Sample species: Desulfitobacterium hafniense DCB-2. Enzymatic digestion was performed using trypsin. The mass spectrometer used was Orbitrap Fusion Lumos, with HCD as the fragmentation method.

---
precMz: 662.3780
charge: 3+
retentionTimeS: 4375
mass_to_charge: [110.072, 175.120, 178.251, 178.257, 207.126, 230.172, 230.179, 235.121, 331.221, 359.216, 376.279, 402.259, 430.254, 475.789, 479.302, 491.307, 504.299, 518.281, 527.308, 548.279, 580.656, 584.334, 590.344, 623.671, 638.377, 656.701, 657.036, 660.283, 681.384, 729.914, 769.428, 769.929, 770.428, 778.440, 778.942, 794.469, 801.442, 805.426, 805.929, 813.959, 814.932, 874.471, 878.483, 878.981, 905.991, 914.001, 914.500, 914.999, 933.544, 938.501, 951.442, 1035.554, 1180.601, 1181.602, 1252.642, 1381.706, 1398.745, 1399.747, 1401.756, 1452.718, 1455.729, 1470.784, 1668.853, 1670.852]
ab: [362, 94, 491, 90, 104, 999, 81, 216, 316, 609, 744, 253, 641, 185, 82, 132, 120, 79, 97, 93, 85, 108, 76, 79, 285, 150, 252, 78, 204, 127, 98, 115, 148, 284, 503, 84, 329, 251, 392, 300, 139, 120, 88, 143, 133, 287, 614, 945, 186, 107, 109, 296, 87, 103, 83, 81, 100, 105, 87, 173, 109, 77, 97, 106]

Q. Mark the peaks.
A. y1 +K[TMT6plex] at 376.28, y2 +D at 491.31, y3 +F at 638.38, y4 +Y at 801.44, y5 +H at 938.50, y6 +P at 1035.55, y6(2+) at 518.28, y10(2+) at 729.91, y11(2+) +P at 778.44, y12(2+) +A at 813.96, b1 +[TMT6plex]-E at 359.22, b2 +A at 430.25, b3 +P at 527.31, b5 +PG at 681.38, b6 +L at 794.47, b7(2+) +R at 475.79, b12(2+) at 805.43, y11-18(2+) at 769.43, y11-17(2+) at 769.93, b7-17 at 933.54, b9-17(2+) at 584.33, a1 at 331.22, a2 at 402.26, p-17(3+) at 656.70, internal-PH-28 at 207.13, internal-PH at 235.12, internal-PHYFD at 660.28, imm(H) at 110.07, cleaved tag at 230.17, p-17(3+) M+1 at 657.04, y11-17(2+) M+1 at 770.43, y11(2+) M+1 at 778.94, b12(2+) M+1 at 805.93

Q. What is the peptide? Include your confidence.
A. [TMT6plex]-EAPPGLRPHYFDK[TMT6plex] 99%

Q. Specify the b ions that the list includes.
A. b1, b2, b3, b5, b6, b7 and b12.

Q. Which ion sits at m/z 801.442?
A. The identity of the m/z 801.442 peak is y4: the last 4 residues (YFDK), charge 1+.